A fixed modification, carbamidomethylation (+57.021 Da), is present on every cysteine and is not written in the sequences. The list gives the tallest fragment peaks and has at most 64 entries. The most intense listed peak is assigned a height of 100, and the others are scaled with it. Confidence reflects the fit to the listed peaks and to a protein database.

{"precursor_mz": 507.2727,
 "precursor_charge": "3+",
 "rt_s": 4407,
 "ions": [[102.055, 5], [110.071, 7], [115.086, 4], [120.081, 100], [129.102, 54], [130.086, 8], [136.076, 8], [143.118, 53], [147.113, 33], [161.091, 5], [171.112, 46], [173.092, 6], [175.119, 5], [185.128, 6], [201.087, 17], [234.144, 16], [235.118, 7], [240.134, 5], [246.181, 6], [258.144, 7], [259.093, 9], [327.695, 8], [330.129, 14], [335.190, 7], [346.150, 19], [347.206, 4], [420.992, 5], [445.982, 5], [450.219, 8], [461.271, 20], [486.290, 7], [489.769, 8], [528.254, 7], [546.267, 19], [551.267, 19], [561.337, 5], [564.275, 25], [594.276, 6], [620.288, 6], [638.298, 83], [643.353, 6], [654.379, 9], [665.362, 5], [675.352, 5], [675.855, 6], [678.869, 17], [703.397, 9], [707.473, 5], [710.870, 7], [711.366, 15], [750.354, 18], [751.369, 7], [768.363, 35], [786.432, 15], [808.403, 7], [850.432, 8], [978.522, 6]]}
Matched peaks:
102.055 → E immonium
129.102 → y1-H2O+
130.086 → y1-NH3+
143.118 → a2+
147.113 → y1+
171.112 → b2+
240.134 → int(IGS-H2O)
246.181 → y2+
258.144 → int(IGS)
330.129 → int(AEE)
461.271 → y5+
489.769 → y9++
643.353 → y12-CH4SO++
675.352 → y12++
675.855 → y12++ 13C
678.869 → y13-CH4SO++
703.397 → y7+
710.870 → y13++
786.432 → y8-CH4SO+
850.432 → y8+
978.522 → y9+
Leading candidate: VAEEIKM[Oxidation]EIGSAVK (confident, 99%)
Modifications: oxidation on M7; Theoretical neutral mass: 1518.7963 Da; Precursor error: -0.0 ppm; Share of listed intensity explained: 39%; Cleavages seen: 8 of 13; Source protein: Cell shape-determining protein MreB (mreB, B9L774); Location: 211-224; Observed mass: 1518.796 Da; Residues whose order the peaks leave open: E3-I5, E8-I9, G10-A12

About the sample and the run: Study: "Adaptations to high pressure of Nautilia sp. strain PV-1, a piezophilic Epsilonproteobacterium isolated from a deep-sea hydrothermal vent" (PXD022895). Sampled organism(s): Nautilia sp. PV-1. Sample details: strain: PV-1; material: cells; genome: NZ_CP026530. For digestion, trypsin was used. The mass spectrometer was Q Exactive HF.